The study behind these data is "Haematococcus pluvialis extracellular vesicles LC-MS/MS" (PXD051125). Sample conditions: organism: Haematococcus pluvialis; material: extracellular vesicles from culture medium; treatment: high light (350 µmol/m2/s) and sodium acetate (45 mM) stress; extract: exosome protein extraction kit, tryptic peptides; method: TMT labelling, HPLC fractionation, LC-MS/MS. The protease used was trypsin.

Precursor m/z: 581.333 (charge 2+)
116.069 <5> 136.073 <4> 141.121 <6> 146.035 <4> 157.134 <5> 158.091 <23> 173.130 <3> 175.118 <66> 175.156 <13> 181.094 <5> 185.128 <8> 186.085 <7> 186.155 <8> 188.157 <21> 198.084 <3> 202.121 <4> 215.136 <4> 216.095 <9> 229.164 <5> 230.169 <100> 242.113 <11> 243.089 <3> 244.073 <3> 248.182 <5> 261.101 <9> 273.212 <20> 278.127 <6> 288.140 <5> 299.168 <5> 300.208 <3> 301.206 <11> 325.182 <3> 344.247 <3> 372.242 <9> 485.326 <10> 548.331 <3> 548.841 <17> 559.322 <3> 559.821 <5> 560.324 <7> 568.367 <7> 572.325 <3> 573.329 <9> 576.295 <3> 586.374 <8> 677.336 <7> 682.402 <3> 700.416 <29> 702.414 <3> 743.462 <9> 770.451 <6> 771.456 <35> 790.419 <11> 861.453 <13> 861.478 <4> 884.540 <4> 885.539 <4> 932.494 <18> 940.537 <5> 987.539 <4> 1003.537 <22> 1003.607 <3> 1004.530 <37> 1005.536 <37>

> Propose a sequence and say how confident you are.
{"(tmt)-AALTNAICR": "99%"}

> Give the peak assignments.
175.118 y1, 278.127 y2, 576.295 y5, 677.336 y6, 790.419 y7, 861.453 y8, 301.206 b1, 372.242 b2, 485.326 b3, 586.374 b4, 700.416 b5, 771.456 b6, 884.540 b7, 987.539 b8, 158.091 y1-NH3, 261.101 y2-NH3, 568.367 b4-H2O, 682.402 b5-H2O, 273.212 a1, 344.247 a2, 743.462 a6, 572.325 prec-H2O^2, 299.168 int(NAI), 230.169 whole tag, 885.539 b7 iso1